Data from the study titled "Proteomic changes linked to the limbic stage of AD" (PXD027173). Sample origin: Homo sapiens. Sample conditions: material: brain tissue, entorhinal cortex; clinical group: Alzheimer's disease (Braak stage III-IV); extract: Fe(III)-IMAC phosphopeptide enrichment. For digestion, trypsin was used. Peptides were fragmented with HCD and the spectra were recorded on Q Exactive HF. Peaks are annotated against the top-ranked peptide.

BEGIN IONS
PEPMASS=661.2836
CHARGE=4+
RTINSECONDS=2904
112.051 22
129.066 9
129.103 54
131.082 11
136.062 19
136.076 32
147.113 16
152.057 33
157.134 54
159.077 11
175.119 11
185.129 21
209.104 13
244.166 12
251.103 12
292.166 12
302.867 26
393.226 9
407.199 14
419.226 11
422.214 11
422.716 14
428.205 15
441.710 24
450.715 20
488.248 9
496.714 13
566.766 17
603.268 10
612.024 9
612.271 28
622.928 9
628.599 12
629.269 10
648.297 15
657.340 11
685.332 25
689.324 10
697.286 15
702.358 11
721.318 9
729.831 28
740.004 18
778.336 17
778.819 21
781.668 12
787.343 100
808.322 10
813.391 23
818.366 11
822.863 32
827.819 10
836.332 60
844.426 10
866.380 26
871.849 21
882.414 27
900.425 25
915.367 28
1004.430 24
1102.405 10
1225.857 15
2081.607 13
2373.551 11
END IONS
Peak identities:
y1 +K: 147.113
y2++ +N: 131.082
y4 +SA: 419.226
y10: 1102.405
y12++ +YK: 697.286
y13++ +Y: 778.819
y14++ +D: 836.332
y15++ +A: 871.849
y16++ +S: 915.367
b2 +AI: 185.129
b4 +AH: 393.226
b6 +YE: 685.332
b7 +Q: 813.391
b7++: 407.199
b8 +S: 900.425
b8++: 450.715
y1-H2O: 129.103
y5-H3PO4: 488.248
y7-H3PO4: 689.324
y8-H3PO4: 818.366
y10-H3PO4: 1004.430
y11-H3PO4++: 566.766
y13-H3PO4++: 729.831
y14-H3PO4++: 787.343
y14-NH3++: 827.819
y15-H3PO4++: 822.863
y16-H3PO4++: 866.380
b8-H2O: 882.414
b8-H2O++: 441.710
a2: 157.134
a6: 657.340
internal SA: 159.077
internal AH: 209.104
internal YK: 292.166
Y immonium: 136.076
Leading candidate: AIAHYEQSADYYKGEESNS[Phospho]SANK [50%]; else AIAHYEQSADYYKGEES[Phospho]NSSANK [45%]
The doubt is over which residue is modified.
Measured neutral mass: 2641.105 Da